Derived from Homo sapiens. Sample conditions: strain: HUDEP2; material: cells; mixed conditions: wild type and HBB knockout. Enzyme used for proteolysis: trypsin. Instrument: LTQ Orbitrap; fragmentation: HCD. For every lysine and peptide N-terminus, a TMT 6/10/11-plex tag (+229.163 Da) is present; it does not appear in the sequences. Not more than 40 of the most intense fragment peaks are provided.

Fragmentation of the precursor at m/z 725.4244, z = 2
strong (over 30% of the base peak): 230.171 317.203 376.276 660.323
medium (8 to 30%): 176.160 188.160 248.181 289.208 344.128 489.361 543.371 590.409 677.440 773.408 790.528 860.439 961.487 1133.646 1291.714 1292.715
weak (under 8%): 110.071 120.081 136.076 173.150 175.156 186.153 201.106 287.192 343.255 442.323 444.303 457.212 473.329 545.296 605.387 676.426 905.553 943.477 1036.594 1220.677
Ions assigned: 376.276 y1 +K | 489.361 y2 +I | 590.409 y3 +T | 677.440 y4 +S | 790.528 y5 +L | 905.553 y6 +D | 1036.594 y7 +M | 1133.646 y8 +P | 317.203 b1 +S | 545.296 b3 +PM | 660.323 b4 +D | 773.408 b5 +L | 860.439 b6 +S | 961.487 b7 +T | 943.477 b7-H2O | 289.208 a1 | 344.128 internal PMD | 457.212 internal PMDL | 230.171 intact tag
Peptide call: SPMDLSTIK
Conf.: 99%
Competing matches: -
Mods: only the fixed ones | Calculated mass: 1448.8314 Da | Share of listed intensity explained: 74% | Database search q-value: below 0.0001 | Protein: Histone acetyltransferase p300 (EP300, Q09472) | Residues: 1095-1103 | Protein's organism: Homo sapiens | Neutral mass: 1448.834 Da | Residues the ladder does not order: none